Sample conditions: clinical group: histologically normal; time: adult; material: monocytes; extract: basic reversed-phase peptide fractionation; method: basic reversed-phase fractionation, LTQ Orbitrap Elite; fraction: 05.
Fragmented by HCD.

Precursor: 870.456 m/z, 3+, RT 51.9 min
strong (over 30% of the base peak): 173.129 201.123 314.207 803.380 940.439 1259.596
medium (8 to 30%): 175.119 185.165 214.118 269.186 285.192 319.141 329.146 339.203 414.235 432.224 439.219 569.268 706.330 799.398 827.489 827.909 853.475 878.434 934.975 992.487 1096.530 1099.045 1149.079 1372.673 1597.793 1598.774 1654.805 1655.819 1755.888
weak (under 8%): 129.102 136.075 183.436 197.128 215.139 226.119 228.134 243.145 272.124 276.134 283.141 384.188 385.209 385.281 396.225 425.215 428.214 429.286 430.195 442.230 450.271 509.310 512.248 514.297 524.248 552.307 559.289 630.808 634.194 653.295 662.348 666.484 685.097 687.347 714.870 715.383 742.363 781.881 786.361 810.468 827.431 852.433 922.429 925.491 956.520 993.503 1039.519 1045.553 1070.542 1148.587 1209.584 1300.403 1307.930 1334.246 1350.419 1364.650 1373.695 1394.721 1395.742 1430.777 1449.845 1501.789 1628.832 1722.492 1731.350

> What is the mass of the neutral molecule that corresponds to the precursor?
Result 2608.346 Da; calc: (m/z − 1.00728) × 3.

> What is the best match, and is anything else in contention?
SLIVGGVDLTGPQLYGVHPHGSYSR (almost certain, 99%)

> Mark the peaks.
175.12 -> y1, 425.22 -> y3, 512.25 -> y4, 569.27 -> y5, 706.33 -> y6, 803.38 -> y7, 940.44 -> y8, 1039.52 -> y9, 1096.53 -> y10, 1259.60 -> y11, 1372.67 -> y12, 1597.79 -> y14, 799.40 -> y14++, 1654.81 -> y15, 827.91 -> y15++, 878.43 -> y16++, 934.98 -> y17++, 992.49 -> y18++, 1070.54 -> y20++, 1099.05 -> y21++, 1148.59 -> y22++, 201.12 -> b2, 314.21 -> b3, 276.13 -> y5-H2O++, 786.36 -> y7-NH3, 922.43 -> y8-H2O, 742.36 -> y13-NH3++, 509.31 -> b6-H2O, 173.13 -> a2, 197.13 -> LT-H2O internal, 214.12 -> VGG internal, 215.14 -> LT internal, 226.12 -> PQ internal, 272.12 -> GVD internal, 283.14 -> GPQ internal, 329.15 -> GGVD internal, 339.20 -> PQL internal, 384.19 -> TGPQ internal, 385.21 -> GVDL internal, 396.23 -> GPQL internal, 559.29 -> PQLYG internal, 136.08 -> imm. Y, 1149.08 -> y22++ iso1, 1655.82 -> y15 iso1

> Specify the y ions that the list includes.
y1, y3, y4, y5, y6, y7, y8, y9, y10, y11, y12, y14, y15, y16, y17, y18, y20, y21 and y22.

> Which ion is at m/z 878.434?
m/z 878.434 is labelled y16++, which refers to the last 16 residues (TGPQLYGVHPHGSYSR), charge 2+.

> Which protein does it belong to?
Proteasome subunit beta type-10 (PSMB10, P40306), residues 136 to 160.

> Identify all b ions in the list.
b2 and b3.